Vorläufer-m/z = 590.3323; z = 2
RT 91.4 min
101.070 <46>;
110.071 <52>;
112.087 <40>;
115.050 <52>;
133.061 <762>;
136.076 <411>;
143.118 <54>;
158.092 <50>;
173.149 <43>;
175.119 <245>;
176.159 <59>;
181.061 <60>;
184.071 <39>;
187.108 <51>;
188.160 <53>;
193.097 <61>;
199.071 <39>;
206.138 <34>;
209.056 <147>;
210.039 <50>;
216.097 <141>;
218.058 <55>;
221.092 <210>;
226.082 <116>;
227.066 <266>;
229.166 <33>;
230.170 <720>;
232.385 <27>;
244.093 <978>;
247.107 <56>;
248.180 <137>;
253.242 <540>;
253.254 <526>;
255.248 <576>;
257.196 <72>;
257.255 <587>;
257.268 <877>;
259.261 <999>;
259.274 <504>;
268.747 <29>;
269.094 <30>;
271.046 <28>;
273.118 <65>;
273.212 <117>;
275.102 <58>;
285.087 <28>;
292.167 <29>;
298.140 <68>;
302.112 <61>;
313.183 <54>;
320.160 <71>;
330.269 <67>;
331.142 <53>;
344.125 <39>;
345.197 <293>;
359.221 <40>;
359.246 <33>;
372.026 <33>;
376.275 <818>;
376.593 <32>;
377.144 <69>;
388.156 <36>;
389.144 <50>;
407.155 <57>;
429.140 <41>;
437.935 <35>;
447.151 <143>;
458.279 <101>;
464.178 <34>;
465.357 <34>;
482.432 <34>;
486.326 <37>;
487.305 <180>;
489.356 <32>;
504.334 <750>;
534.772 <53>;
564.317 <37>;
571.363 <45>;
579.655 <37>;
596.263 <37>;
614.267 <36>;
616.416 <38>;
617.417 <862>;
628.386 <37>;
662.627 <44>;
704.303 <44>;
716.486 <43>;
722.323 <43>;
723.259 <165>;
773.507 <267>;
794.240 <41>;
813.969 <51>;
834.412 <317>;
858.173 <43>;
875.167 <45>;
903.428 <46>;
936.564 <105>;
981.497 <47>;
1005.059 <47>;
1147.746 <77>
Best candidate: DQYGVLQK[+229.1629]
Reliability: secure, 99%
PTMs: a TMT 6/10/11-plex tag on K8 | Molecular formula: C50[13C]4H87N12[15N]O16 | Precursor error: +0.2 ppm | Intensity explained: 38% | Bond coverage: 6 of 7 | Protein: Chloride channel CLIC-like protein 1 (MGAL_10B042847, A0A8B6F3W1) | Residues: 168-175 | Organism: Mytilus galloprovincialis
Ions assigned: b2+ (244.093), y3+ (617.417), y1+ (376.275), y2+ (504.334), whole tag (230.170), immonium Y (136.076), y5+ (773.507), b2-NH3+ (227.066), y2-NH3+ (487.305), b4-NH3+ (447.151), a2+ (216.097), b2-H2O+ (226.082), y6+ (936.564), internal YGV (320.160), b3+ (407.155), b3-H2O+ (389.144), immonium Q (101.070), y4+ (716.486), y2-H2O+ (486.326), b4+ (464.178), y1-NH3+ (359.246)

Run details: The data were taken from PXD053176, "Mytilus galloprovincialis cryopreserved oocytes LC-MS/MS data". Species of origin: Mytilus galloprovincialis. Experimental condition: material: oocytes; multiplexed conditions: seawater control, DMSO 1.5 M, ethylene glycol 1.5 M, each cryoprotectant with flash freezing or monitored slow freezing; fraction: 2. The protein sample was treated with trypsin for digestion. Tandem mass spectra were obtained on LTQ Orbitrap Elite.